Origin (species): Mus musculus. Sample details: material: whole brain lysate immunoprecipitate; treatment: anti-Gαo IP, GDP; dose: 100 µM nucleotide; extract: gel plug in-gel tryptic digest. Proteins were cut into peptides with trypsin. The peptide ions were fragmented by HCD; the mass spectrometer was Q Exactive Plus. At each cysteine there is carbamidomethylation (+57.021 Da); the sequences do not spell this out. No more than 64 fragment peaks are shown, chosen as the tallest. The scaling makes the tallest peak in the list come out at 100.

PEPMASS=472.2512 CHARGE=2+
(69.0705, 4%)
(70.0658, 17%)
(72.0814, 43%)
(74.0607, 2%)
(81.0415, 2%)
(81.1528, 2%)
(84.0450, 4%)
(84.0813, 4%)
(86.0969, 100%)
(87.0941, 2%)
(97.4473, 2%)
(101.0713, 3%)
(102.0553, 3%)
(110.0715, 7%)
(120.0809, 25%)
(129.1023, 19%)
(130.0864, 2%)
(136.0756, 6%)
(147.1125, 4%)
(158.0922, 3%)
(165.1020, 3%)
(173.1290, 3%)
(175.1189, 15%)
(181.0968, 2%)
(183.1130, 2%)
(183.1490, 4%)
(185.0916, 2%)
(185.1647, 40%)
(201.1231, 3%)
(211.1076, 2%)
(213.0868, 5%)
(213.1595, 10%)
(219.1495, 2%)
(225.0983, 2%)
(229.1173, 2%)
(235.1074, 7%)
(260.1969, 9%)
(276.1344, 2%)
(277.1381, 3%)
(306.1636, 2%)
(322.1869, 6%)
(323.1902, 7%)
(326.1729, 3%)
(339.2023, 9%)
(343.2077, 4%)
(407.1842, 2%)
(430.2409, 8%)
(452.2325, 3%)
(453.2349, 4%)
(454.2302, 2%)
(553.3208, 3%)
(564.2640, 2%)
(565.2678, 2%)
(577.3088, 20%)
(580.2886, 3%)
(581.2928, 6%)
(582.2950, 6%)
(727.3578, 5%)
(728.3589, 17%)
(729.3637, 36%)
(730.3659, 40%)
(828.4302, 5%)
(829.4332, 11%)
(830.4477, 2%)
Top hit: [Gln->pyro-Glu]-QVGVFSPAR 95%
Formula: C43H66N12O12
Mass error: -4.7 ppm
Matched intensity: 25%
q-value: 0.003
From protein: [F-actin]-monooxygenase MICAL3 (Mical3, Q8CJ19)
Position in protein: 1162-1170
Neutral mass: 942.488 Da
Order not fixed by the main ion series: Q1-V2, G3-V4, P7-A8
Labelled peaks: {"imm V": 72.0814, "imm F": 120.0809, "y5": 577.3088, "imm P": 70.0658, "y1": 175.1189, "y4": 430.2409, "y3": 343.2077, "a1": 84.0450, "y1-NH3": 158.0922, "imm Q": 101.0713, "a2": 183.1130, "b2": 211.1076}